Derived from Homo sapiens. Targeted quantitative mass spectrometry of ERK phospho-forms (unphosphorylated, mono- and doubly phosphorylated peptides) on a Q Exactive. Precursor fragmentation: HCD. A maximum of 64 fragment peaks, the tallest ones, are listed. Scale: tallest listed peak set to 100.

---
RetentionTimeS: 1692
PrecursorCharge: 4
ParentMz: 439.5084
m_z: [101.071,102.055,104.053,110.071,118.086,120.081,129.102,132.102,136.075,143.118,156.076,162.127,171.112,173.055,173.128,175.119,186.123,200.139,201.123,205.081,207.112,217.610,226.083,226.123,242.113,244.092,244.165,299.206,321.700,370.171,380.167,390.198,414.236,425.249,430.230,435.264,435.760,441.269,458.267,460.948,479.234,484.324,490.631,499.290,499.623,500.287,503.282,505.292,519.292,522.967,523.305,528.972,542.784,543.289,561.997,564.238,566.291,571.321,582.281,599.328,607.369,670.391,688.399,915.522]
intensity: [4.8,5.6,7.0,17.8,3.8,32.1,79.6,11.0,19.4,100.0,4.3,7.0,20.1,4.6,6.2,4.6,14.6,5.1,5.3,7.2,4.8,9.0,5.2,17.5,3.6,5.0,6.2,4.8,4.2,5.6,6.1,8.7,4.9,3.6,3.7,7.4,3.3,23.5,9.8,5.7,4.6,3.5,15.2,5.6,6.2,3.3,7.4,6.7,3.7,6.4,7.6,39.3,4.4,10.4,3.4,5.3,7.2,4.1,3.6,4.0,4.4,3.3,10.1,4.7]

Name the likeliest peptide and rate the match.
GLDGAKKAVGGLGKLGKDA - 0.99

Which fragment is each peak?
* 143.118 = a2
* 528.972 = y17³⁺
* 171.112 = b2
* 490.631 = y16³⁺
* 688.399 = y7
* 458.267 = y10²⁺
* 390.198 = y4
* 503.282 = y5
* 205.081 = y2
* 499.290 = y11-NH3²⁺
* 244.092 = int. DGA
* 414.236 = int. LGKD
* 299.206 = int. KAV
* 915.522 = y10
* 607.369 = y13²⁺
* 670.391 = b7